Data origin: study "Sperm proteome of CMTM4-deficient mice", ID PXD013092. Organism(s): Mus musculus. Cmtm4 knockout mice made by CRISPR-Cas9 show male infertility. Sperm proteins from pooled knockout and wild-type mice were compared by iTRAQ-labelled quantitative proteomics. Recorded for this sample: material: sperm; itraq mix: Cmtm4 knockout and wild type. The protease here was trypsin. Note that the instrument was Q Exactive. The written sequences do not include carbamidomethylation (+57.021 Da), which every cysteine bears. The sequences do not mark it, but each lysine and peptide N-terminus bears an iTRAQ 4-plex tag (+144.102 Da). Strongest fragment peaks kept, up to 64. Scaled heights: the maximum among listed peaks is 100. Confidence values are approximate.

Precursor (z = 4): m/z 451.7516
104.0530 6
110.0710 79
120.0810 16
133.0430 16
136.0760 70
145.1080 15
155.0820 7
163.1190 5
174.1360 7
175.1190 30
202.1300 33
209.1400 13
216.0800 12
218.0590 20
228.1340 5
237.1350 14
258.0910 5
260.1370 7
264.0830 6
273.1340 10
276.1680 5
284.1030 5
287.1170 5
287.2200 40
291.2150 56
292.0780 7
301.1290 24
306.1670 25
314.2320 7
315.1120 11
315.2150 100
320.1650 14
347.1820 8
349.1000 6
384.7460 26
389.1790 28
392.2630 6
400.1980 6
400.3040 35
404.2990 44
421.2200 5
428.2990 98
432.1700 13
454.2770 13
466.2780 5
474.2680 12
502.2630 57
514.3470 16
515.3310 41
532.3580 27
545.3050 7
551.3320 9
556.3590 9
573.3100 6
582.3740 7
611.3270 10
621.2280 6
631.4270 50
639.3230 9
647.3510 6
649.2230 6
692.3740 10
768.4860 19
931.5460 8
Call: GLLPGCMYHVQLK
Certainty: 99%
Modifications: only the fixed ones
Chemical formula: C76[13C]6H134N20[15N]2O19S2
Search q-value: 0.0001
Taxon: Mus musculus
Neutral mass: 1802.977 Da
Labelled peaks: [(291.2150, "y1"), (404.2990, "y2"), (532.3580, "y3"), (631.4270, "y4"), (768.4860, "y5"), (384.7460, "y5++"), (931.5460, "y6"), (466.2780, "y6++"), (202.1300, "b1"), (315.2150, "b2"), (428.2990, "b3"), (582.3740, "b5"), (514.3470, "y3-H2O"), (515.3310, "y3-NH3"), (174.1360, "a1"), (287.2200, "a2"), (400.3040, "a3"), (155.0820, "internal PG"), (209.1400, "internal HV-CO"), (218.0590, "internal GC"), (228.1340, "internal VQ"), (237.1350, "internal HV"), (264.0830, "internal CM-CO"), (273.1340, "internal YH-CO"), (292.0780, "internal CM"), (301.1290, "internal YH"), (315.1120, "internal PGC"), (349.1000, "internal GCM"), (400.1980, "internal YHV"), (432.1700, "internal MYH"), (104.0530, "M immonium"), (110.0710, "H immonium"), (133.0430, "C(cam) immonium"), (136.0760, "Y immonium"), (145.1080, "whole tag")]